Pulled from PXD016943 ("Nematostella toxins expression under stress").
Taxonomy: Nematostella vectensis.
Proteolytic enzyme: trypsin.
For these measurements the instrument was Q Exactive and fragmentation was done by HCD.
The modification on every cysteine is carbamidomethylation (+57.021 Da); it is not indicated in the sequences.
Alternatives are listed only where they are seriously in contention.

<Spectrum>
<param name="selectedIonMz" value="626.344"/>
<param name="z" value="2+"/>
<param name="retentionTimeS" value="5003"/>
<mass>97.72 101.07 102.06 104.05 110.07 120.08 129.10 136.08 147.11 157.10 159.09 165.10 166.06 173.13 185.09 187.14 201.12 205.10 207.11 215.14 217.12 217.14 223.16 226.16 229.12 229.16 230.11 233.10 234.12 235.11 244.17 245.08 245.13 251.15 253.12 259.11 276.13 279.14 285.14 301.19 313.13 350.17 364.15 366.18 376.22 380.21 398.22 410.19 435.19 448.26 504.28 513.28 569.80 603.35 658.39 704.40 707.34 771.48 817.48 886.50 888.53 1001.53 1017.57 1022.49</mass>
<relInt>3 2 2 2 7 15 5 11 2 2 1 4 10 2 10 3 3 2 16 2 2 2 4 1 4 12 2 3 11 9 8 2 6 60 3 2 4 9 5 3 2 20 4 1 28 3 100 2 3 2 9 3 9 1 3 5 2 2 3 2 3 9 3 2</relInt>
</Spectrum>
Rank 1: AYEAITVPYPK (very likely, 90%)
Modified residues: none; Formula: C60H90N12O17; Share of listed intensity explained: 18%; Protein match: ATP synthase subunit d, mitochondrial (NEMVEDRAFT_v1g191692, A7SNG9); Location: 73-83; Measured neutral mass: 1250.673 Da
Annotation:
mz,ion
102.06,E immonium
129.10,y1-H2O
136.08,Y immonium
147.11,y1
207.11,a2
226.16,y2-H2O
235.11,b2
244.17,y2
364.15,b3
435.19,b4
504.28,y4
603.35,y5
704.40,y6
817.48,y7
888.53,y8
1017.57,y9